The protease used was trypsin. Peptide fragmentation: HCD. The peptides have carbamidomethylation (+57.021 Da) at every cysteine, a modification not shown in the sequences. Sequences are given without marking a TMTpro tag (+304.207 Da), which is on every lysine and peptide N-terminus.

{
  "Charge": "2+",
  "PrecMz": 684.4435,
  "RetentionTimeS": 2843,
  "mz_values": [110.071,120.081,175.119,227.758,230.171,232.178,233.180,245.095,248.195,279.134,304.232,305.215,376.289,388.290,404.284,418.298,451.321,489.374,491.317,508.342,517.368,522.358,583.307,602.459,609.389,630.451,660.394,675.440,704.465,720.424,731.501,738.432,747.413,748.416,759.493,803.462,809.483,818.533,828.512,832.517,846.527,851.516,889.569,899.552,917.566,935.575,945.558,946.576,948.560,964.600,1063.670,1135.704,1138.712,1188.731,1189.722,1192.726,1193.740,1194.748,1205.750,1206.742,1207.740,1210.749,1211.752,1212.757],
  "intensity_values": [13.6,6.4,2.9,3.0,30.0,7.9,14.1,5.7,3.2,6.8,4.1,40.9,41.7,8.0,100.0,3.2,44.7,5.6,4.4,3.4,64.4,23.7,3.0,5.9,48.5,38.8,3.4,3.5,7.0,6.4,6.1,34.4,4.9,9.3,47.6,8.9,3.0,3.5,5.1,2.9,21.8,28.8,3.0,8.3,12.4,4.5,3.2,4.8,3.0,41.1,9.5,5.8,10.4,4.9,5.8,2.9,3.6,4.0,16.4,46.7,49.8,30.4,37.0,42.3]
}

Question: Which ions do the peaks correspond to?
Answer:
451.32,y1 +K
522.36,y2 +A
609.39,y3 +S
738.43,y4 +E
851.52,y5 +L
964.60,y6 +L
404.28,b1 +V
517.37,b2 +L
630.45,b3 +L
759.49,b4 +E
846.53,b5 +S
917.57,b6 +A
720.42,y4-H2O
828.51,b5-H2O
899.55,b6-H2O
376.29,a1
489.37,a2
602.46,a3
731.50,a4
818.53,a5
889.57,a6
675.44,parent-H2O²⁺
305.22,cleaved tag

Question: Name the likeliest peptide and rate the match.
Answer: VLLESAK
Confidence: firm, 99%

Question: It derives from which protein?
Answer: Heparan-sulfate 6-O-sulfotransferase 2 (HS6ST2, Q96MM7), residues 416 to 422.

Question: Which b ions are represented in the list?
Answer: b1, b2, b3, b4, b5 and b6.

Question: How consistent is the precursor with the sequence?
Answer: We calculate m/z 684.4413, so the error is +3.2 ppm.